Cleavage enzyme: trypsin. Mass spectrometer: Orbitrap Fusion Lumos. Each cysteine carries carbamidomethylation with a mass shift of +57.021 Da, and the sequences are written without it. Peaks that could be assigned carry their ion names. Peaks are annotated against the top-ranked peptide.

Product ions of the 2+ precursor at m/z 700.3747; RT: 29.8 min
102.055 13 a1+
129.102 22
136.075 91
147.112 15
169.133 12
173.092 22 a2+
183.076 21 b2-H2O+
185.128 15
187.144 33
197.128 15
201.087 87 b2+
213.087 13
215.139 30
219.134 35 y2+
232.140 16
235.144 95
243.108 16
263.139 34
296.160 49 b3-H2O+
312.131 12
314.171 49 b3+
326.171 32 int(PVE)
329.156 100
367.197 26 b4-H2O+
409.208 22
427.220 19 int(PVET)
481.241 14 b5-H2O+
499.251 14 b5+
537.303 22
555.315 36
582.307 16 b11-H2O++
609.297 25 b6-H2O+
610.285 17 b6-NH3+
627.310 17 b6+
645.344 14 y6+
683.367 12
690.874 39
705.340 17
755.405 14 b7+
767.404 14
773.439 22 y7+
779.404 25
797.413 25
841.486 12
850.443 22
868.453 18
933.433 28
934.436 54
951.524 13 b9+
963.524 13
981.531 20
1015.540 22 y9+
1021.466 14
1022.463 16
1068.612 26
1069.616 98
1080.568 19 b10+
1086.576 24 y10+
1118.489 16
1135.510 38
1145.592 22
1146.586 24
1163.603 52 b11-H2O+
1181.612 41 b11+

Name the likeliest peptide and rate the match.
EALANQKPVETIS
How sure: 0.99
Runners-up: nothing close

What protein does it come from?
Major outer membrane protein OmpA (PI172_0587, A0AAD1F6L6), residues 269 to 281 (not unique: other genes encoding it, 12).

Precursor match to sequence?
We calculate m/z 700.3750, so the error is -0.4 ppm.

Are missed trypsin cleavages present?
The peptide contains none.

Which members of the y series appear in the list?
y2, y6, y7, y9 and y10.